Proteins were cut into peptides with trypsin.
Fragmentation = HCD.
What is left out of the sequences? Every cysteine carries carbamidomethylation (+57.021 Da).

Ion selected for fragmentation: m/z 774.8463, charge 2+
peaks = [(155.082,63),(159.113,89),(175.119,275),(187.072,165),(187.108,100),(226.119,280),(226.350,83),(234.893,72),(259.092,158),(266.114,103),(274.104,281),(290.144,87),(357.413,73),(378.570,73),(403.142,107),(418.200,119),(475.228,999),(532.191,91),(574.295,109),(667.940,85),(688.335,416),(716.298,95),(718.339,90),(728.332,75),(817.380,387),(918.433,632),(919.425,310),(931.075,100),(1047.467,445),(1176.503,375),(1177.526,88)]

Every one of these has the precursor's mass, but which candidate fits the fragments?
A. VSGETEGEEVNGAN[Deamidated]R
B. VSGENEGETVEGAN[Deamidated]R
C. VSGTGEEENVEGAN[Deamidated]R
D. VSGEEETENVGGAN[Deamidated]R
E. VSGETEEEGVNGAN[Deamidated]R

D, that is, VSGEEETENVGGAN[Deamidated]R.

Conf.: secure
Fragment matches: 159.113: a(2); 175.119: y(1); 187.072: GE internal; 187.108: b(2); 226.119: b(3)-H2O; 259.092: EE internal; 274.104: SGE internal; 290.144: y(2); 418.200: y(4); 475.228: y(5); 574.295: y(6); 688.335: y(7); 716.298: y(14)-H2O^2+; 817.380: y(8); 918.433: y(9); 1047.467: y(10); 1176.503: y(11)